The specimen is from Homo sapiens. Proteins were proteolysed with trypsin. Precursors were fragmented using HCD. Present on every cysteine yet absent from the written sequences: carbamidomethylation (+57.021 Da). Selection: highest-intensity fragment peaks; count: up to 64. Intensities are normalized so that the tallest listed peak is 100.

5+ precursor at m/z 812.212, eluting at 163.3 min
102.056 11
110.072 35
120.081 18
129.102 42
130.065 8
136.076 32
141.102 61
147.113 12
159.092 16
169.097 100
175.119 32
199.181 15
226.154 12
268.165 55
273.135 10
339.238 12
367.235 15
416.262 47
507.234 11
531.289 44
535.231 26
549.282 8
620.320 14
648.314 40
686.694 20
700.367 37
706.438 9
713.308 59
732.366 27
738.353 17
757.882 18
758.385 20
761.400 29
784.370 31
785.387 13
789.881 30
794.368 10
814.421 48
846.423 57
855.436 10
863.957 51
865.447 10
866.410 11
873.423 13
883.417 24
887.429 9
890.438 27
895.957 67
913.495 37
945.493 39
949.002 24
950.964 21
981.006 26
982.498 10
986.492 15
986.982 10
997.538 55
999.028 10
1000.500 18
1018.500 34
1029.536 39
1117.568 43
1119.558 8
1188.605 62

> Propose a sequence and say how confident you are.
{"AYYHLLEQVAPKGDEEGVPAVVIDM[Oxidation]SGLREKDDIQR": "very strong"}

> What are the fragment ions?
102.06 imm(E), 110.07 imm(H), 136.08 imm(Y), 141.10 int. AP-CO, 169.10 int. AP, 175.12 y_1, 226.15 int. PK, 268.17 int. VAP, 367.24 int. VPAV, 416.26 y_3, 507.23 a_4, 531.29 y_4, 535.23 b_4, 620.32 a_5, 648.31 b_5, 686.69 y_18+++, 700.37 y_12-CH4SO++, 732.37 y_12++, 757.88 y_13-CH4SO++, 758.39 y_13-CH4SO++ M+1, 761.40 b_6, 789.88 y_13++, 814.42 y_14-CH4SO++, 846.42 y_14++, 863.96 y_15-CH4SO++, 865.45 b_24+++, 890.44 b_7, 895.96 y_15++, 913.50 y_16-CH4SO++, 945.49 y_16++, 950.96 b_17++, 981.01 y_17++, 997.54 y_18-CH4SO++, 1000.50 b_18++, 1018.50 b_8, 1029.54 y_18++, 1117.57 b_9, 1188.61 b_10

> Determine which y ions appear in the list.
y1, y3, y4, y12, y13, y14, y15, y16, y17 and y18.

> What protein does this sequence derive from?
Plastin-2 (LCP1, P13796), residues 298 to 333.